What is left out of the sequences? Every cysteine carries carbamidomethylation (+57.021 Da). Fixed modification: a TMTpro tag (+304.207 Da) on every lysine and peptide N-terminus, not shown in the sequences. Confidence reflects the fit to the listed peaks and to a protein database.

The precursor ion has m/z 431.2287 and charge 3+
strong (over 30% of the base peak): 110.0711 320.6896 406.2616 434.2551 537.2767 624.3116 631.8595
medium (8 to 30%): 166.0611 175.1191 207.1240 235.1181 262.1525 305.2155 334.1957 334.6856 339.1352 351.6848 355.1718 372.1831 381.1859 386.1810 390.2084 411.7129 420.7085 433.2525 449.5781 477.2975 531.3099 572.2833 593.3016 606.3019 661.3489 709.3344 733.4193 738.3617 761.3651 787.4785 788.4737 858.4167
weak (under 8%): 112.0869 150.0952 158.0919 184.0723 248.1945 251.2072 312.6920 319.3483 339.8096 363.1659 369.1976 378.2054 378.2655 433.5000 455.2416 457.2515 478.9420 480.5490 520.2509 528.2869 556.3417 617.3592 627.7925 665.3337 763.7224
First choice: EPHSFQSR
Estimated probability: 0.99
Close rivals: -
Precursor mass error: +0.1 ppm
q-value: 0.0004
Protein's organism: Homo sapiens
Measured neutral mass: 1290.664 Da
Fragment ions: 110.0711 -> imm(H) | 112.0869 -> imm(R-NH3) | 158.0919 -> y1-NH3 | 175.1191 -> y1 | 207.1240 -> internal PH-CO | 235.1181 -> internal PH | 262.1525 -> y2 | 305.2155 -> intact tag | 334.6856 -> b3²⁺ | 363.1659 -> internal SFQ | 369.1976 -> b4-H2O²⁺ | 372.1831 -> y6-H2O²⁺ | 378.2054 -> b4²⁺ | 381.1859 -> y6²⁺ | 390.2084 -> y3 | 406.2616 -> a1 | 420.7085 -> y7-H2O²⁺ | 434.2551 -> b1 | 520.2509 -> y4-NH3 | 531.3099 -> b2 | 537.2767 -> y4 | 606.3019 -> y5-H2O | 624.3116 -> y5 | 761.3651 -> y6 | 858.4167 -> y7

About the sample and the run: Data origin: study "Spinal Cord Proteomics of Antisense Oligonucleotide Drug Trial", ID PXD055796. The sample comes from Homo sapiens. Protease for the digest: trypsin. The fragmentation method was HCD, and the measurements were made on Orbitrap Astral.